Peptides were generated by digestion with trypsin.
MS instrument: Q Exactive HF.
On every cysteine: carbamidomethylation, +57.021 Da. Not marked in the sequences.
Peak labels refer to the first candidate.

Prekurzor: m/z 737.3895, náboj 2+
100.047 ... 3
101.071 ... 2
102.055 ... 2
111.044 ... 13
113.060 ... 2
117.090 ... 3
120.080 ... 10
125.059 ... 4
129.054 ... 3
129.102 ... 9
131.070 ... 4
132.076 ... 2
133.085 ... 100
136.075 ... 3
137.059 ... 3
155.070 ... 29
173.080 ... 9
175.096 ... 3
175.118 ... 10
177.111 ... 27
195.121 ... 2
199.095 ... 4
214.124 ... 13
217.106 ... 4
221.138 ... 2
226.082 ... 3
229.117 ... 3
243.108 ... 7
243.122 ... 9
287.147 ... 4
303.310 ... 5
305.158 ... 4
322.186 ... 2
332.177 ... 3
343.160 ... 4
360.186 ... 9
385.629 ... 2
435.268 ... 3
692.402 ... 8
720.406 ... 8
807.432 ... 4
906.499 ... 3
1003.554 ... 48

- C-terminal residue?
  Arginine (R).

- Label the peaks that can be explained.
  101.071 (immonium Q), 120.080 (immonium F), 175.118 (y1), 229.117 (b2), 305.158 (y2-17), 322.186 (y2), 343.160 (b3), 435.268 (y3), 692.402 (y6), 807.432 (y7), 906.499 (y8), 1003.554 (y9)

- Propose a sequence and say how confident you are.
  LDNQPVN[+0.9840]ASVLFR, almost certain